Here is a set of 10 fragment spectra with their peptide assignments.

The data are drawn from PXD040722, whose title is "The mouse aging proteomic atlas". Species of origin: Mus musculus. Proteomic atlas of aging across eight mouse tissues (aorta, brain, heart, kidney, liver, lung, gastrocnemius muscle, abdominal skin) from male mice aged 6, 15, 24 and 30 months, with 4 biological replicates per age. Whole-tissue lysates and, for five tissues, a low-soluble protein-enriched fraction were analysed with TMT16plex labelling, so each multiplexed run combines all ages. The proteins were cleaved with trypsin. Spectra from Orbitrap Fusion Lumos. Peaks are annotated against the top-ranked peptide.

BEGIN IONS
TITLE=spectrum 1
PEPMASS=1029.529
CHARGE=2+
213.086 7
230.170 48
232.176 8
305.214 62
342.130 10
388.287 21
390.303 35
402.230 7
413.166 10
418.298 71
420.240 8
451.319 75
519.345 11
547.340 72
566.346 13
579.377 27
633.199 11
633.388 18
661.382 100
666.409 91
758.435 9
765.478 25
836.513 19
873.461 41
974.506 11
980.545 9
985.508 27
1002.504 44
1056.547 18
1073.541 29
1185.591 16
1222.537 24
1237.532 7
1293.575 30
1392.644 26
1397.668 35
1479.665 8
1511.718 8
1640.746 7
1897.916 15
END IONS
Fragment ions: 661.382 b(3), 666.409 y(3), 451.319 y(1), 547.340 b(2), 418.298 b(1), 305.214 cleaved tag, 1002.504 b(6), 873.461 b(5), 390.303 a(1), 1397.668 y(10), 1293.575 b(9), 1073.541 b(7), 579.377 y(2), 985.508 y(6), 1392.644 b(10), 765.478 y(4), 1222.537 b(8), 836.513 y(5), 1056.547 y(7), 633.388 a(3), 1185.591 y(8), 519.345 a(2), 633.199 int(PDEAC[+45.9877]A), 974.506 a(6), 342.130 int(PDE), 413.166 int(PDEA), 758.435 b(4), 1479.665 b(11), 1511.718 y(11), 1640.746 y(12), 213.086 int(PD)
Top candidate: [+304.2071]-LENPDEAC[+45.9877]AVSQK[+304.2071]
Estimated confidence: 90%
Alternatives: n/a
Source protein: E3 ubiquitin-protein ligase UBR4 (Ubr4, A2AN08)
Residues: 115-127
Taxon: Mus musculus
Measured neutral mass: 2057.043 Da

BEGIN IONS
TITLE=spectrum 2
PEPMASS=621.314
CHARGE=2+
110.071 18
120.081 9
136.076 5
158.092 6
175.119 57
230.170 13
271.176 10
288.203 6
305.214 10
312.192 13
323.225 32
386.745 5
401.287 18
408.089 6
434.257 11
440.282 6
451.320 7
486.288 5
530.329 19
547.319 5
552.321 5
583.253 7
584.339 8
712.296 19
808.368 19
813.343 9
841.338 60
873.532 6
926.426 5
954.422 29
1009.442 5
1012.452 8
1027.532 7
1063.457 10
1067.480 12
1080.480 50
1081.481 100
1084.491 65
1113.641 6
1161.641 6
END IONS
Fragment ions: 841.338 b(4), 175.119 y(1), 954.422 b(5), 712.296 b(3), 530.329 y(4), 808.368 y(6), 401.287 y(3), 434.257 b(1), 271.176 y(2)-NH3, 305.214 cleaved tag, 813.343 a(4), 583.253 b(2), 408.089 int(C[+45.9877]EE), 158.092 y(1)-NH3, 288.203 y(2), 926.426 a(5)
Top candidate: [+304.2071]-EC[+45.9877]EEIIR
Estimated confidence: 90%
Alternatives: n/a
Source protein: Fibrinogen beta chain (Fgb, Q8K0E8)
Residues: 230-236
Taxon: Mus musculus
Measured neutral mass: 1240.613 Da

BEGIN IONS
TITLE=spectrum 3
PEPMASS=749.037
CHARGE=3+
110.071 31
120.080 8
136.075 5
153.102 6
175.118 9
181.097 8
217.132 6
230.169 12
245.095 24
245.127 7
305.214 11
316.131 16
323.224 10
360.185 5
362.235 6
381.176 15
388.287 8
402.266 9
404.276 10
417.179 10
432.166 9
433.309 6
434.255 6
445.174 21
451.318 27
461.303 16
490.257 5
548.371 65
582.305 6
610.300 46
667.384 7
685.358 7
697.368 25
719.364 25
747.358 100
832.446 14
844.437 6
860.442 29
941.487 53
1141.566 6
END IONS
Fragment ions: 747.358 b(4), 548.371 y(2), 941.487 y(5), 610.300 b(3), 110.071 imm(H), 860.442 b(5), 451.318 y(1), 719.364 a(4), 697.368 y(3), 245.095 int(PM[+15.9949]), 445.174 int(PM[+15.9949]AE), 316.131 int(PM[+15.9949]A), 461.303 b(2), 832.446 a(5), 305.214 cleaved tag, 120.080 imm(F), 245.127 int(PF), 362.235 b(1), 217.132 int(PF-CO), 1141.566 y(7), 844.437 y(4), 433.309 a(2), 582.305 a(3)
Top candidate: [+304.2071]-GVC[+45.9877]HIPM[+15.9949]AEPFC[+45.9877]PK[+304.2071]
Estimated confidence: 90%
Alternatives: n/a
Source protein: S-methyl-5'-thioadenosine phosphorylase (Mtap, Q9CQ65)
Residues: 134-147
Taxon: Mus musculus
Measured neutral mass: 2244.089 Da

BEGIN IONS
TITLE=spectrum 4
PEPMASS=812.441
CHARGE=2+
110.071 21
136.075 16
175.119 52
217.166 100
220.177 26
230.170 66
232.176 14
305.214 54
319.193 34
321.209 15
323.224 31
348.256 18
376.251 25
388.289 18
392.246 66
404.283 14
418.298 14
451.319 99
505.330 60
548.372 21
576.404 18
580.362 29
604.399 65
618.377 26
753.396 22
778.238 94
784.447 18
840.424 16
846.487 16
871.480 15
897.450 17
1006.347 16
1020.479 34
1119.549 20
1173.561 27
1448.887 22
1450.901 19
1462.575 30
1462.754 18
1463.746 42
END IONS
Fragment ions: 451.319 y(1), 392.246 b(1), 604.399 b(3), 505.330 b(2), 305.214 cleaved tag, 1020.479 y(6), 580.362 y(2), 1173.561 b(8), 753.396 b(4), 1119.549 y(7), 576.404 a(3), 784.447 y(4), 897.450 b(6), 840.424 b(5), 871.480 y(5)
Top candidate: [+304.2071]-SLVC[+45.9877]SGFEK[+304.2071]
Estimated confidence: 90%
Alternatives: n/a
Source protein: Cx9C motif-containing protein 4 (Cmc4, Q61908)
Residues: 47-55
Taxon: Mus musculus
Measured neutral mass: 1622.867 Da

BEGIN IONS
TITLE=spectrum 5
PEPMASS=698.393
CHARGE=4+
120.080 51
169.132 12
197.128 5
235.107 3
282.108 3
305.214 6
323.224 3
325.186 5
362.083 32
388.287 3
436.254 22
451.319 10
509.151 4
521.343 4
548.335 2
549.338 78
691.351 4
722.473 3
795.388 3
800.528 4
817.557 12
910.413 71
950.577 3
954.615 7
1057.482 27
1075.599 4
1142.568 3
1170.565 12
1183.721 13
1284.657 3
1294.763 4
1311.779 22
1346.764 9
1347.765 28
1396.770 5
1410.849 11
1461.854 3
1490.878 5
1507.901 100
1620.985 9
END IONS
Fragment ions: 1507.901 y(10), 549.338 b(2), 910.413 b(5), 120.080 imm(F), 362.083 int(PC[+45.9877]D), 1057.482 b(6), 436.254 b(1), 1311.779 y(8), 1183.721 y(7), 817.557 y(4), 169.132 int(PV-CO), 1170.565 b(7), 1410.849 y(9), 451.319 y(1), 1620.985 y(11), 954.615 y(5), 305.214 cleaved tag, 197.128 int(PV), 325.186 int(PVQ), 1490.878 y(10)-NH3, 1294.763 y(8)-NH3, 691.351 int(PVQTQH), 521.343 a(2), 509.151 int(PC[+45.9877]DF), 800.528 y(4)-NH3, 795.388 b(4), 1142.568 a(7)
Top candidate: [+304.2071]-MIPC[+45.9877]DFLIPVQTQHPIRK[+304.2071]
Estimated confidence: 90%
Alternatives: n/a
Measured neutral mass: 2789.543 Da

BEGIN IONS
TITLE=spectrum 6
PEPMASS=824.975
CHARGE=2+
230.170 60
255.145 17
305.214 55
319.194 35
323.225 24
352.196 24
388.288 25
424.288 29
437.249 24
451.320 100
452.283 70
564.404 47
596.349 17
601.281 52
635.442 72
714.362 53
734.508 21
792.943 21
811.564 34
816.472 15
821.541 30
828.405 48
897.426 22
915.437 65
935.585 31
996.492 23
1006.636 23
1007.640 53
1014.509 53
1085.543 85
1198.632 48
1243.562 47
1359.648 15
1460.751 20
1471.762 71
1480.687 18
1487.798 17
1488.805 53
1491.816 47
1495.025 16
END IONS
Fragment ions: 451.320 y(1), 1085.543 b(7), 635.442 y(3), 452.283 b(1), 915.437 b(5), 305.214 cleaved tag, 714.362 b(3), 1014.509 b(6), 601.281 b(2), 828.405 b(4), 1198.632 b(8), 564.404 y(2), 935.585 y(6), 821.541 y(5), 424.288 a(1), 996.492 b(6)-H2O, 897.426 b(5)-H2O, 734.508 y(4)
Top candidate: [+304.2071]-FC[+45.9877]INSVALK[+304.2071]
Estimated confidence: 90%
Alternatives: n/a
Source protein: Methionine-R-sulfoxide reductase B2, mitochondrial (Msrb2, Q78J03)
Residues: 161-169
Taxon: Mus musculus
Measured neutral mass: 1647.935 Da

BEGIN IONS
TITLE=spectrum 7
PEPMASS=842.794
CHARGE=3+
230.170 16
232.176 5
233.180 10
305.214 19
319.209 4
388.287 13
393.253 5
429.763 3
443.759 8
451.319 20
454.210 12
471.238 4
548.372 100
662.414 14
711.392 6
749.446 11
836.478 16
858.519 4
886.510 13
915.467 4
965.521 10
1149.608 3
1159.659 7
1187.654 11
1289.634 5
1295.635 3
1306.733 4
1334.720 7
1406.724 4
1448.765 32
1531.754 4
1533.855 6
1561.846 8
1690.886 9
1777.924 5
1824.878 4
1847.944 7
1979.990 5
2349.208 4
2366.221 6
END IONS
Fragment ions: 548.372 y(2), 1448.765 b(7), 451.319 y(1), 305.214 cleaved tag, 836.478 y(5), 662.414 y(3), 886.510 b(2), 454.210 b(1), 1187.654 b(5), 749.446 y(4), 965.521 y(6), 1690.886 b(9), 1561.846 b(8), 443.759 b(2)²⁺, 1159.659 a(5), 1847.944 b(11)-NH3, 1334.720 b(6), 1533.855 a(8), 1777.924 b(10), 1306.733 a(6), 858.519 a(2)
Top candidate: [+304.2071]-C[+45.9877]K[+304.2071]PGFFNLESSNPK[+304.2071]
Estimated confidence: 90%
Alternatives: n/a
Source protein: Laminin subunit gamma-1 (Lamc1, P02468)
Residues: 475-488
Taxon: Mus musculus
Measured neutral mass: 2525.360 Da

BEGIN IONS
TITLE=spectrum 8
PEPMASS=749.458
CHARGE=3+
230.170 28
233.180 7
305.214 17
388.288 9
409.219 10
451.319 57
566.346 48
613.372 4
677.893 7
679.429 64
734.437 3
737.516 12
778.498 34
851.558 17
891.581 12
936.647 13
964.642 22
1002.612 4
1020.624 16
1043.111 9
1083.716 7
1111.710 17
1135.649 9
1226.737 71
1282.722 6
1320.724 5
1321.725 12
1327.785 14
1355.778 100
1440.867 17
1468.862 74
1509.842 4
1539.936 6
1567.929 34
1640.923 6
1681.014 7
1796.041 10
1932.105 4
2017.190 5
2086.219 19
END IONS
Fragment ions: 1355.778 b(6), 1468.862 b(7), 1226.737 b(5), 679.429 y(3), 451.319 y(1), 566.346 y(2), 778.498 y(4), 1567.929 b(8), 964.642 b(3), 851.558 b(2), 305.214 cleaved tag, 1111.710 b(4), 1440.867 a(7), 1020.624 y(6), 1327.785 a(6), 936.647 a(3), 737.516 b(1), 891.581 y(5), 1796.041 b(10), 1135.649 y(7), 1083.716 a(4), 1681.014 b(9), 1282.722 y(8), 1539.936 a(8), 1002.612 y(6)-H2O, 1509.842 y(10)
Top candidate: [TMTpro]-K[TMTpro]NLFDELVLDK[TMTpro]
Estimated confidence: 99%
Alternatives: n/a
Molecular formula: C85[13C]21H175N17[15N]6O28
Calculated monoisotopic mass: 2245.3504 Da
Share of listed intensity explained: 84%
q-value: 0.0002
Source protein: Murinoglobulin-1 (Mug1, P28665)
Residues: 71-81
Taxon: Mus musculus
Measured neutral mass: 2245.352 Da

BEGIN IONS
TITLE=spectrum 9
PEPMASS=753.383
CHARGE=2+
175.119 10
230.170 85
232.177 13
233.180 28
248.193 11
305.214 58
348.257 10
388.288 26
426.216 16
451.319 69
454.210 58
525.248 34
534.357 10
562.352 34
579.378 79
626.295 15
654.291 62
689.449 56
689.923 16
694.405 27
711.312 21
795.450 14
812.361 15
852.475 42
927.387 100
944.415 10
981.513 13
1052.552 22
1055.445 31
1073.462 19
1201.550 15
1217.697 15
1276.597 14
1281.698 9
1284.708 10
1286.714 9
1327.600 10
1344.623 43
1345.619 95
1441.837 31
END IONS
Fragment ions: 927.387 b(6), 579.378 y(2), 451.319 y(1), 654.291 b(3), 305.214 cleaved tag, 454.210 b(1), 852.475 y(5), 562.352 y(2)-NH3, 525.248 b(2), 1055.445 b(7), 694.405 y(3), 1052.552 y(7), 711.312 b(4), 426.216 a(1), 812.361 b(5), 626.295 a(3), 795.450 y(4), 981.513 y(6)
Top candidate: [+304.2071]-C[+45.9877]AEGTDQK[+304.2071]
Estimated confidence: 90%
Alternatives: n/a
Source protein: ArhGAP9 (Arhgap9, Q1HDU4)
Residues: 400-407
Taxon: Mus musculus
Measured neutral mass: 1504.751 Da

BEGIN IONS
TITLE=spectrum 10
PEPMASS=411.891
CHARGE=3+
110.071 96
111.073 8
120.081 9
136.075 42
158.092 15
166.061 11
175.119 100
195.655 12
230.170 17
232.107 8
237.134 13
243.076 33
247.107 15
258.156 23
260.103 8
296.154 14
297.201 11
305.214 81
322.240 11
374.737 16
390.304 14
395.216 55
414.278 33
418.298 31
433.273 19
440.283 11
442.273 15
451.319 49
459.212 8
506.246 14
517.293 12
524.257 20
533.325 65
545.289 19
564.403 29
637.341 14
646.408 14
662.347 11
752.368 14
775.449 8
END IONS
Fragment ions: 175.119 y(1), 110.071 imm(H), 305.214 cleaved tag, 533.325 b(2), 395.216 y(3)-CH4SO, 418.298 b(1), 258.156 y(2)-CH4SO, 524.257 y(4)-CH4SO, 158.092 y(1)-NH3, 390.304 a(1), 752.368 y(6)-CH4SO, 637.341 y(5)-CH4SO, 646.408 b(3), 459.212 y(3), 775.449 b(4), 111.073 imm(H) M+1
Top candidate: [TMTpro]-IDLEHM[Oxidation]R
Estimated confidence: 99%
Alternatives: n/a
Molecular formula: C46[13C]7H89N13[15N]2O16S
Calculated monoisotopic mass: 1232.6508 Da
Share of listed intensity explained: 57%
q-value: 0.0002
Source protein: Ras-related protein Rab-28 (Rab28, Q99KL7)
Residues: 131-137
Taxon: Mus musculus
Measured neutral mass: 1232.651 Da